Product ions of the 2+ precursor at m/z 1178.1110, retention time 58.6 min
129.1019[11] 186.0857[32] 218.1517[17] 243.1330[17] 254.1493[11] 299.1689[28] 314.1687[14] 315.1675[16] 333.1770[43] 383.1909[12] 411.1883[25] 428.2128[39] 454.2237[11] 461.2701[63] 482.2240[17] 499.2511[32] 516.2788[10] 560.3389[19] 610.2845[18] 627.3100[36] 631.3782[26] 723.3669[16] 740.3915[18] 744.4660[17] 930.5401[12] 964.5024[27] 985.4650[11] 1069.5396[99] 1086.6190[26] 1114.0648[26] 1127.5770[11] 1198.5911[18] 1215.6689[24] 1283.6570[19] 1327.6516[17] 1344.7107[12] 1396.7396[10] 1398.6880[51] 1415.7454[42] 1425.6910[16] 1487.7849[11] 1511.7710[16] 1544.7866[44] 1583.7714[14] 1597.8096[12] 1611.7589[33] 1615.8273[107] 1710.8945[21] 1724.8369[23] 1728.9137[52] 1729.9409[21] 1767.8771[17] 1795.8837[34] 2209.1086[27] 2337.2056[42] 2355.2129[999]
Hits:
1) ANLEAQIAEAEERGELAVKDAK (99%)
Mods: none
Formula: C99H167N29O37
Monoisotopic mass: 2354.2078 Da
Precursor mass error: -0.1 ppm
Share of listed intensity explained: 87%
Bonds covered: 19 of 21
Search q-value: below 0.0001
Matched peaks: y1-H2O (129.1019), b2 (186.0857), y2 (218.1517), int LE (243.1330), b3 (299.1689), int LEA (314.1687), y3-H2O (315.1675), y3 (333.1770), b4-NH3 (411.1883), b4 (428.2128), y4 (461.2701), b5-NH3 (482.2240), b5 (499.2511), y5 (560.3389), b6-NH3 (610.2845), b6 (627.3100), y6 (631.3782), b7-NH3 (723.3669), b7 (740.3915), y7 (744.4660), y18++ (964.5024), b20++ (1069.5396), y10 (1086.6190), y11 (1215.6689), y12 (1344.7107), y13 (1415.7454), b13 (1425.6910), y14 (1544.7866), a15 (1583.7714), y15-H2O (1597.8096), b15 (1611.7589), y15 (1615.8273), y16-H2O (1710.8945), b16 (1724.8369), y16 (1728.9137), a17 (1767.8771), b17 (1795.8837), b21 (2209.1086), parent (2355.2129)

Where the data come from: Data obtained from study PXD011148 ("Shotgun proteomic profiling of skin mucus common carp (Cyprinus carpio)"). The sample is from Cyprinus carpio. Recorded for this sample: material: skin mucus; treatment: Ichthyophthirius multifiliis exposure by cohabitation; time: 1 day post-exposure; group: exposed 1 day. Enzymatic digestion was performed using trypsin. Instrument: TripleTOF 5600.